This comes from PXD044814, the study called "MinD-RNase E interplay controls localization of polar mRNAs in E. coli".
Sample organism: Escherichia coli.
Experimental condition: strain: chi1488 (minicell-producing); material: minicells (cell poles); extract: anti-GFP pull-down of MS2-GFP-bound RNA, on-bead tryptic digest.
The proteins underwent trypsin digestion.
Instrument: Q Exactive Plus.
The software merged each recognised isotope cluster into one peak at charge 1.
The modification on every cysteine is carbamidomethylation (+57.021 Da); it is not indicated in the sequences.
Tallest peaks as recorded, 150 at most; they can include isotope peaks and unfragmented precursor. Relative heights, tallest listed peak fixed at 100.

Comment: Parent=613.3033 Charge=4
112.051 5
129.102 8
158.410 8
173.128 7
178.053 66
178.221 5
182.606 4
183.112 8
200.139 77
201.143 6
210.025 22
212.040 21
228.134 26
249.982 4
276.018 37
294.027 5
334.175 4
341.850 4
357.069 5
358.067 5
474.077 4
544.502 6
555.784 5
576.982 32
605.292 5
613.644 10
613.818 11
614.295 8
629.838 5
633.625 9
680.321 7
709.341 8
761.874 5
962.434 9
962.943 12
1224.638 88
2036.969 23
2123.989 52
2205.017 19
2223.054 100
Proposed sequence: NIVSLNYAVREKENNEDDATR (0.60)
Peaks accounted for:
200.14: a2
201.14: a2 13C
228.13: b2
334.18: int YAV
962.43: y16++
962.94: y16++ 13C
2036.97: y17
2123.99: y18
2223.05: y19